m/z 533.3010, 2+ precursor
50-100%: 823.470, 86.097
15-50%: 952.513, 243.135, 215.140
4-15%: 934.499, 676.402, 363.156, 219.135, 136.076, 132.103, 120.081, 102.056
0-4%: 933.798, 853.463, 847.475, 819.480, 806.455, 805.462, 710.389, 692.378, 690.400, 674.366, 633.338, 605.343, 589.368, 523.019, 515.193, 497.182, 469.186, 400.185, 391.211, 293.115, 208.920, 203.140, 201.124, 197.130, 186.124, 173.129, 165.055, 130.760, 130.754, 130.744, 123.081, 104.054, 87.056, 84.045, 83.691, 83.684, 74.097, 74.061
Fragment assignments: 132.103 (y1 +L), 219.135 (y2 +S), 589.368 (y5 +RLT), 676.402 (y6 +S), 823.470 (y7 +F), 952.513 (y8 +E), 243.135 (b2 +IE), 633.338 (b5 +FSR), 847.475 (b7 +LT), 934.499 (b8 +S), 201.124 (y2-H2O), 805.462 (y7-H2O), 215.140 (a2), 605.343 (a5), 819.480 (a7), 391.211 (internal FSR), 74.061 (immonium T), 84.045 (immonium E-H2O), 86.097 (immonium L/I), 102.056 (immonium E), 120.081 (immonium F)
ID: IEFSRLTSL, near certain
Molecular formula: C48H80N12O15 | Error: +0.8 ppm | Share of listed intensity explained: 86% | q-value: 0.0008 | Organism: Homo sapiens | Residues the ladder does not order: L6-T7

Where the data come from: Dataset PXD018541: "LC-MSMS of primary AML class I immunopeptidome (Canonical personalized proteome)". Species: Homo sapiens. Sample details: material: leukemic blasts; clinical group: acute myeloid leukemia; extract: MHC class I peptides. Measurement was carried out with no protease digestion. Instrument used: Q Exactive HF.